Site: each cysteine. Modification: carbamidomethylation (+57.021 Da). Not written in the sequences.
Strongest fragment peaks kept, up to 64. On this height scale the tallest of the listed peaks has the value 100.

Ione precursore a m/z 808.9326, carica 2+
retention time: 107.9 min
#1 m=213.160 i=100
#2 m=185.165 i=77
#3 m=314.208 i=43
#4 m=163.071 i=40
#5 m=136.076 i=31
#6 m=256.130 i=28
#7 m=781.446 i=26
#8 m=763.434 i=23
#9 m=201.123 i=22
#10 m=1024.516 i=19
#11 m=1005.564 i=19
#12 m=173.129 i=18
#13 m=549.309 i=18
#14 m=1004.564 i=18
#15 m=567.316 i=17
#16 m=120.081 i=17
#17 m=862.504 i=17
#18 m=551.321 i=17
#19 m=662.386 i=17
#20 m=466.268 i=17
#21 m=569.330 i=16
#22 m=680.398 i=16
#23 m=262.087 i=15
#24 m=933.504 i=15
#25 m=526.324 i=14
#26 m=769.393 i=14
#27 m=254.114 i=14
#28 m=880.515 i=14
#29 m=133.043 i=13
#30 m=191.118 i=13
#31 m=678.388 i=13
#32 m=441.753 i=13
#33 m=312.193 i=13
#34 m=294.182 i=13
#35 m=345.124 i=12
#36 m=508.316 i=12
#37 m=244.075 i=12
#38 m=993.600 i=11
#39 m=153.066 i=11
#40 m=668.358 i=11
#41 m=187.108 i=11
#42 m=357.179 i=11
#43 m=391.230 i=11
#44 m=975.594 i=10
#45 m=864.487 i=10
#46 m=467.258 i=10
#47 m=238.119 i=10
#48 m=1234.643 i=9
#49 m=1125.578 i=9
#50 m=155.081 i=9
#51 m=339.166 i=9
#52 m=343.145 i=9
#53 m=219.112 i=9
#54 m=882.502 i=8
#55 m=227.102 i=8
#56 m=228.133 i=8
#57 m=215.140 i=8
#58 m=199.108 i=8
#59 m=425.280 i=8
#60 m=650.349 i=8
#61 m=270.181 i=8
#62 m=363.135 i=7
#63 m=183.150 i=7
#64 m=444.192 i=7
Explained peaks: 163.071: y2 +SG; 213.160: b2 +LV; 314.208: b3 +T; 880.515: b9; 993.600: b10 +L; 862.504: b9-H2O; 975.594: b10-H2O; 185.165: a2; 238.119: int(TPG-H2O); 256.130: int(TPG); 345.124: int(TCT-H2O); 363.135: int(TCT); 466.268: int(PTPGL); 567.316: int(PTPGLT); 133.043: imm C(cam)
Putative peptide: LVTPTPGLTLTCTVSG
Est. probability: 70%
Also possible: LVTPTGPLTLTCTVSG, probability 10%
These differ by one swap of neighbours.
Precursor neutral mass: 1615.851 Da

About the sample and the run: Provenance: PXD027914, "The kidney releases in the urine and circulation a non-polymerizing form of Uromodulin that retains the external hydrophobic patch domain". The sample is from Homo sapiens. Recorded for this sample: material: urine; method: Orbitrap Exploris 480, FAIMS 3 compensation voltages, 180 min gradient. The proteins were cleaved with trypsin. Frag. method: HCD.